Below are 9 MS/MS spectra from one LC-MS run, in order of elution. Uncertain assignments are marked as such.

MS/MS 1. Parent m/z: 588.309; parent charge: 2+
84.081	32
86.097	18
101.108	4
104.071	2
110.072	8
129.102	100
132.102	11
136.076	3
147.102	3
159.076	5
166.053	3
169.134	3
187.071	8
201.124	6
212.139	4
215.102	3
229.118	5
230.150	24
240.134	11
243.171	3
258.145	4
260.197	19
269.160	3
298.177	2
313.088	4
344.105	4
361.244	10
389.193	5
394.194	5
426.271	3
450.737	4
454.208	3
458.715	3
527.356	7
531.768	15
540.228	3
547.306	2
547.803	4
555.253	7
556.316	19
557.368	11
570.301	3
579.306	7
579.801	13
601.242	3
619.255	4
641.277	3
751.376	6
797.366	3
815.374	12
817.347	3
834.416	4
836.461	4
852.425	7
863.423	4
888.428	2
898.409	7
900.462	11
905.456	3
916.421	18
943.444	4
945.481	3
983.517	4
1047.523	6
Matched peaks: none
Leading candidate: no peptide assigned
Precursor neutral mass: 1174.603 Da

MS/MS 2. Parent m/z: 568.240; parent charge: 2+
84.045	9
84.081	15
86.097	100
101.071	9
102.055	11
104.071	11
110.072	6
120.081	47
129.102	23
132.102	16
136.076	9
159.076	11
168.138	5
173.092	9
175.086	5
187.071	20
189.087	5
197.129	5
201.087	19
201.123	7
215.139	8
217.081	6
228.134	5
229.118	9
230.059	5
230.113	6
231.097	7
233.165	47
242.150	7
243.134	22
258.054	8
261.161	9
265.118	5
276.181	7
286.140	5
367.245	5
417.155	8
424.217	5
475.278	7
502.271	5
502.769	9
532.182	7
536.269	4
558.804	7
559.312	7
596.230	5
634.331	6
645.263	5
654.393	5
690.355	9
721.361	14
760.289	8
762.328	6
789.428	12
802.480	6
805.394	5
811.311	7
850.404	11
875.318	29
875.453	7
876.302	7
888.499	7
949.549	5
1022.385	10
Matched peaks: 417.16 y3 +HNM[Oxidation], 532.18 y4 +D, 645.26 y5 +I, 760.29 y6 +D, 875.32 y7 +D, 1022.39 y8 +F, 261.16 b2 +LF, 102.06 y1-CH4SO, 233.17 a2, 86.10 imm L/I, 110.07 imm H, 120.08 imm F
Leading candidate: LFDDIDHNM[Oxidation] - almost certain, 98%
Bond coverage: 6 of 8
From protein: Protein O-GlcNAcase (OGA, O60502)
Precursor neutral mass: 1134.465 Da

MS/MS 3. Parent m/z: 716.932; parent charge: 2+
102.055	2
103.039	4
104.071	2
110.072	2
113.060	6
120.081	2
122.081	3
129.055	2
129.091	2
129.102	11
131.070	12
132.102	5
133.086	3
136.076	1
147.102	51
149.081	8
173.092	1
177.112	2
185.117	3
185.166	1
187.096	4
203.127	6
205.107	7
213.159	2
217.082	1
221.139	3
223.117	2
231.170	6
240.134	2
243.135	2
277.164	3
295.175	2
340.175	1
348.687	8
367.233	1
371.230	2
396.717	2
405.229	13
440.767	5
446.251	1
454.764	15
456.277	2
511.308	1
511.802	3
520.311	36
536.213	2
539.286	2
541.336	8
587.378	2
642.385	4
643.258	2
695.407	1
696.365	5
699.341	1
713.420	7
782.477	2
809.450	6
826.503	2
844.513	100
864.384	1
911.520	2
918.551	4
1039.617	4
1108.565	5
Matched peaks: none
Leading candidate: no reliable match
Precursor neutral mass: 1431.849 Da

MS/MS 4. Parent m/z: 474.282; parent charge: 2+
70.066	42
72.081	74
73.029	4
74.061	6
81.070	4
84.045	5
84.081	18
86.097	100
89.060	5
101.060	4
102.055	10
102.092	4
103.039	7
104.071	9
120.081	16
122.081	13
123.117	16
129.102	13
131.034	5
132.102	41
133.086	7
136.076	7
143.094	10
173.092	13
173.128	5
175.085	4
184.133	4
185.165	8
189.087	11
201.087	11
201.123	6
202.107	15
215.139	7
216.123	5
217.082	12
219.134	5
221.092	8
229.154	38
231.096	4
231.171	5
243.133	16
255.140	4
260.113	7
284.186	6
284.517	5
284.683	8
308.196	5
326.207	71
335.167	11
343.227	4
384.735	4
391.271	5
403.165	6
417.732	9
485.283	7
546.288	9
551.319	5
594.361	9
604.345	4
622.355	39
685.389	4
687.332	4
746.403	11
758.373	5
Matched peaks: 132.10 y1 +L, 229.15 y2 +P, 326.21 y3 +P, 255.14 b5++, 622.36 b6 +L, 308.20 y3-H2O, 604.35 b6-H2O, 594.36 a6, 70.07 imm P, 84.08 imm K-NH3, 86.10 imm L/I
Leading candidate: KDAPPLPPL - highly likely, 85%; else something unlisted - less likely, 15%
Bond coverage: 4 of 8
From protein: Tyrosine-protein kinase Blk (BLK, P51451)
Precursor neutral mass: 946.549 Da

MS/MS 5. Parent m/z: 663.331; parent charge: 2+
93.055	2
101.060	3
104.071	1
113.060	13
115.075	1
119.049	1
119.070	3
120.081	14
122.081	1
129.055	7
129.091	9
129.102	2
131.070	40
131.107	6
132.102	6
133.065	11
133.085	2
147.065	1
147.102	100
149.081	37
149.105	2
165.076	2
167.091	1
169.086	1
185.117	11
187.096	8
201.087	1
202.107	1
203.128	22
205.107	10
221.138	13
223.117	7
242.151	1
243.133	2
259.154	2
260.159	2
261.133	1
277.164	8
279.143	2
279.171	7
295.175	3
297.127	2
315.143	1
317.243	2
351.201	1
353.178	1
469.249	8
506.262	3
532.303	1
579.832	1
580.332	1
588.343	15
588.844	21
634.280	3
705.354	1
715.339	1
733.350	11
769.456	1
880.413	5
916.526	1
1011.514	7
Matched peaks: none
Leading candidate: unknown
Precursor neutral mass: 1324.647 Da

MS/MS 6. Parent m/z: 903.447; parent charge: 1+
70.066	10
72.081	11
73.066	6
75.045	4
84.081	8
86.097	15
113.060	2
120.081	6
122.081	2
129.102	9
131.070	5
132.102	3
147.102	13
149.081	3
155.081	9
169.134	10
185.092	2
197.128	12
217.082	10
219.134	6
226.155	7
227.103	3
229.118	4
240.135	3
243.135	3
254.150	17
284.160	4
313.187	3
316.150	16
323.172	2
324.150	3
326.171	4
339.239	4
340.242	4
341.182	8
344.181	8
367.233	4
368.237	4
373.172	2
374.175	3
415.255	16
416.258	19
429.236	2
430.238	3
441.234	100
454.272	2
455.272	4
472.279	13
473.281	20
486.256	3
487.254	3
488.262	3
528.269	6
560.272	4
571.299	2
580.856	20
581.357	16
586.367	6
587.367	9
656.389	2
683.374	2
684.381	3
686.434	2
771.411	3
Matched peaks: 344.18 y3 +PEV, 441.23 y4 +P, 528.27 y5 +S, 229.12 b2 +LD, 560.27 b5 +FSP, 326.17 y3-H2O, 70.07 imm P, 72.08 imm V, 86.10 imm L/I, 120.08 imm F
Leading candidate: LDFSPPEV - highly likely, 85%; else something unlisted - less likely, 15%
Bond coverage: 4 of 7
From protein: Protein MANBAL (MANBAL, Q9NQG1)
Precursor neutral mass: 902.440 Da

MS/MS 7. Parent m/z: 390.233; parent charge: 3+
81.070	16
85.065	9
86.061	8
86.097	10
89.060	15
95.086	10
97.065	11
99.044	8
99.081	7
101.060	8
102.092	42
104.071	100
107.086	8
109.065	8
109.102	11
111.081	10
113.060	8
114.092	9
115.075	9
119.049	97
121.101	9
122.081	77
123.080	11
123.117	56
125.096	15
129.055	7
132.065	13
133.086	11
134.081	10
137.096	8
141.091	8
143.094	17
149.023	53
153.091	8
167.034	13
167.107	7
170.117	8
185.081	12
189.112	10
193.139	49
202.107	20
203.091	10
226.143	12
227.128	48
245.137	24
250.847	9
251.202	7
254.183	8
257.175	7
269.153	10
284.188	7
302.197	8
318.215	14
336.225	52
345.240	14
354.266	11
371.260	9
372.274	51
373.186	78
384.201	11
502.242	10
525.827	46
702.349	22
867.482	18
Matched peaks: none
Leading candidate: none found
Precursor neutral mass: 1167.677 Da

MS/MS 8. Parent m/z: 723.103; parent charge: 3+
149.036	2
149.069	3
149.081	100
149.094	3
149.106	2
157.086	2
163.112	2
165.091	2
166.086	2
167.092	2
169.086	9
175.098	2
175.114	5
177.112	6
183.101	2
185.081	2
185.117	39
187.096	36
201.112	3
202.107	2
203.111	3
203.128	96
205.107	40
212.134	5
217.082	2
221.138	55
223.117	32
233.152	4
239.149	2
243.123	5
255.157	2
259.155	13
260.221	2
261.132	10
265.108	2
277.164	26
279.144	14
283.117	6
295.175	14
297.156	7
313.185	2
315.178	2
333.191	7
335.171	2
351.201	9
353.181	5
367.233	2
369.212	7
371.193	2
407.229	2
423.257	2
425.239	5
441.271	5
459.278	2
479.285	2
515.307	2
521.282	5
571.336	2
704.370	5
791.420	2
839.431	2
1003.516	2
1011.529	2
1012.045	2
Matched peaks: none
Leading candidate: no confident match
Precursor neutral mass: 2166.287 Da

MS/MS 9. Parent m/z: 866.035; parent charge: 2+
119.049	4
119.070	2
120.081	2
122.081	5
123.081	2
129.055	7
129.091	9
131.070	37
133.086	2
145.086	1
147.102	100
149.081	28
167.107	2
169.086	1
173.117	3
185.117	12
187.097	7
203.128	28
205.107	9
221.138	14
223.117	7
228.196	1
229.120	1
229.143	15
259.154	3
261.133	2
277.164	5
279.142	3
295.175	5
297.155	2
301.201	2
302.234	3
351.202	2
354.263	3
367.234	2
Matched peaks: none
Leading candidate: no confident match
Precursor neutral mass: 1730.055 Da

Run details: Taxon: Homo sapiens. Experimental condition: strain: HMy2.C1R transfected with HLA-B*40:02; material: B lymphoblastoid cells; extract: HLA class I-bound peptides (W6/32 immunoaffinity, acid elution). Undigested sample; no protease applied. Instrument: Q Exactive; fragmentation: HCD.